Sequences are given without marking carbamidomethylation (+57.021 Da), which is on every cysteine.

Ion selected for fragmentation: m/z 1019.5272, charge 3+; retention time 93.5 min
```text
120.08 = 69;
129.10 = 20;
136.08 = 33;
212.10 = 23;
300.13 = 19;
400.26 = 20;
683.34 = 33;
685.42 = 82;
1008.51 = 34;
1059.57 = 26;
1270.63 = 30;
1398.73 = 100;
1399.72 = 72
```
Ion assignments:
mz,ion
685.42,y6
1059.57,y10
1398.73,y13 +PNQ
683.34,b6
1008.51,b9 +PLD
1270.63,b11 +YV
129.10,y1-H2O
212.10,int. PN
120.08,immonium F
136.08,immonium Y
Best hit: DKPNEVPLDYVLFQPNQGTTDPITNLK (60%); or something unlisted (40%)

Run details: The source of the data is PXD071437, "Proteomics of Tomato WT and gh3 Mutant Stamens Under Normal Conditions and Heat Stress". The specimen is from Solanum lycopersicum. Experimental condition: strain: Micro-Tom; material: stamens from 10 mm floral buds. The digestion used trypsin. Tandem mass spectra were obtained on Q Exactive.